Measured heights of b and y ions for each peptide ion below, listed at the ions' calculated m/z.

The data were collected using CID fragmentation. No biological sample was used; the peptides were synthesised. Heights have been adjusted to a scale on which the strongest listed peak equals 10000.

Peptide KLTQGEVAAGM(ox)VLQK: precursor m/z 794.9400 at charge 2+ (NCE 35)
242.186 ... 800 <b2>; 275.171 ... 800 <y2>; 343.234 ... 800 <b3>; 388.255 ... 2600 <y3>; 417.231 ... 600 <y8 2+>;
471.293 ... 800 <b4>; 478.264 ... 400 <b10 2+>; 487.324 ... 1600 <y4>; 528.314 ... 800 <b5>; 531.287 ... 400 <y10 2+>;
551.782 ... 1200 <b11 2+>; 559.797 ... 600 <y11 2+>; 601.316 ... 1200 <b12 2+>; 623.827 ... 400 <y12 2+>; 634.359 ... 1000 <y5>;
657.357 ... 3999 <b6>; 674.350 ... 1400 <y13 2+>; 691.381 ... 7002 <y6>; 721.887 ... 2200 <b14 2+>; 730.893 ... 3799 <y14 2+>;
756.425 ... 6802 <b7>; 827.462 ... 4600 <b8>; 833.455 ... 10000 <y8>; 898.499 ... 5601 <b9>; 932.523 ... 6802 <y9>;
955.521 ... 1200 <b10>; 1061.566 ... 1801 <y10>; 1102.556 ... 2600 <b11>; 1118.587 ... 7002 <y11>; 1201.625 ... 3401 <b12>;
1246.646 ... 1801 <y12>; 1314.709 ... 5000 <b13>; 1347.694 ... 3201 <y13>; 1442.767 ... 2000 <b14>; 1460.778 ... 1801 <y14>

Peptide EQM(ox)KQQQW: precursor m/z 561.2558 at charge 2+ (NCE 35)
205.097 ... 6152 <y1>; 258.108 ... 769 <b2>; 333.156 ... 6152 <y2>; 395.182 ... 1538 <b6 2+>; 432.705 ... 3076 <y6 2+>;
459.211 ... 10000 <b7 2+>; 461.214 ... 2307 <y3>; 589.273 ... 1538 <y4>; 717.368 ... 3845 <y5>; 789.356 ... 2307 <b6>;
864.403 ... 2307 <y6>; 917.415 ... 1538 <b7>

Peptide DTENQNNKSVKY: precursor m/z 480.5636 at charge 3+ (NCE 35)
182.081 ... 200 <y1>; 217.082 ... 900 <b2>; 310.176 ... 300 <y2>; 312.689 ... 100 <y5 2+>; 369.711 ... 200 <y6 2+>;
409.245 ... 100 <y3>; 426.732 ... 600 <y7 2+>; 460.167 ... 500 <b4>; 490.762 ... 400 <y8 2+>; 496.277 ... 500 <y4>;
547.783 ... 4700 <y9 2+>; 612.304 ... 10000 <y10 2+>; 629.805 ... 200 <b11 2+>